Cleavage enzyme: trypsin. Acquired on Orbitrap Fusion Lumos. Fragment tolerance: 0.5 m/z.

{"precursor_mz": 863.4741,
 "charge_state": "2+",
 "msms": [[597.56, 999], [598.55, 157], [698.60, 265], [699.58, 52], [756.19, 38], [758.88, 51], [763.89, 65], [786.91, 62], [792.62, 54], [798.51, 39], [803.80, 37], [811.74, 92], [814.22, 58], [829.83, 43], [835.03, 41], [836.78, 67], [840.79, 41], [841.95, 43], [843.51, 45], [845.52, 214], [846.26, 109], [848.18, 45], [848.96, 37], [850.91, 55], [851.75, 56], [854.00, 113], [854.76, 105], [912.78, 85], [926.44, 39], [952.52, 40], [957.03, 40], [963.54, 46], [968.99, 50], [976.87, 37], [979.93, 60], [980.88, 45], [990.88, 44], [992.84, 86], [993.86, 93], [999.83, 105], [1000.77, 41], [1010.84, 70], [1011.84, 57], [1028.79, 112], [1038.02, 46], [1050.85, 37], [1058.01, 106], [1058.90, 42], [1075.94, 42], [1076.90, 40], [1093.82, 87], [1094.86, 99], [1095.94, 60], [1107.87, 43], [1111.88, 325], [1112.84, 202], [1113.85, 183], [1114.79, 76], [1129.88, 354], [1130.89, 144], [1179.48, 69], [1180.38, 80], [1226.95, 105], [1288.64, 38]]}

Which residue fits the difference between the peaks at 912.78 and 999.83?
With a residue mass of 87.03, serine (S) matches the gap of 87.05.

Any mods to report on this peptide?
No modifications to list.

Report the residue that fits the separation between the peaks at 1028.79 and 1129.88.
Subtraction gives 101.09, which matches the residue mass of threonine (T) (101.05).

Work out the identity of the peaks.
597.56 y5 | 598.55 y5 isotope | 698.60 y6 | 811.74 y7 | 912.78 y8 | 999.83 y9 | 1010.84 b10-H2O | 1028.79 b10 | 1111.88 b11-H2O | 1113.85 y10 | 1114.79 y10 isotope | 1129.88 b11 | 1130.89 b11 isotope | 1226.95 y11 or b12

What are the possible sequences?
ELGSLLNSTLTPPEVR
Estimated probability: 0.99

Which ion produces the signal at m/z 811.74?
That's y7 at m/z 811.74, in other words the last 7 residues (LTPPEVR), charge 1+.

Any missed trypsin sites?
Missed cleavages: none.

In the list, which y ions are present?
y5, y6, y7, y8, y9 and y10.